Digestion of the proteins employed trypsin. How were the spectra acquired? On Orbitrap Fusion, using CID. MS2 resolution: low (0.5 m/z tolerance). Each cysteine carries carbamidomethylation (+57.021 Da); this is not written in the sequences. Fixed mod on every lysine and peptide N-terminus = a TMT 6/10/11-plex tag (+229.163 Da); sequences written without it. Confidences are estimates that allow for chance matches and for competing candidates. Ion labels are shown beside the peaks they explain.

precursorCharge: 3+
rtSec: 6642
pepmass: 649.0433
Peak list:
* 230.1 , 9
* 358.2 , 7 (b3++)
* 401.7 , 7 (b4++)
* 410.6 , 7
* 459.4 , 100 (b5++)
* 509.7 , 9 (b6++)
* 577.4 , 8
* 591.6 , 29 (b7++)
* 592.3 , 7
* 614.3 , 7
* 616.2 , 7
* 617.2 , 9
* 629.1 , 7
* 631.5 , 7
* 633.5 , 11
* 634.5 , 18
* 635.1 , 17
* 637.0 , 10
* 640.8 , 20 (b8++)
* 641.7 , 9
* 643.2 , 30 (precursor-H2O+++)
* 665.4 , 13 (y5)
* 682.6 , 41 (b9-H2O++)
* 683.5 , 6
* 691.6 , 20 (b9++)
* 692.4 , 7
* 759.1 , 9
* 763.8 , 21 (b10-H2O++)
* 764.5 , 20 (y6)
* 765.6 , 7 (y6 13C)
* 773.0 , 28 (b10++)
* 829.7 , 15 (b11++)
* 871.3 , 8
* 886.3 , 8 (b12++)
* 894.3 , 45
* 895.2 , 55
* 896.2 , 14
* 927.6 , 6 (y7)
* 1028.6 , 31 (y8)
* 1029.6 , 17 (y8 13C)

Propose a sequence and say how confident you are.
KGASDTYVTYLIR 0.99

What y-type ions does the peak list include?
y5, y6, y7 and y8.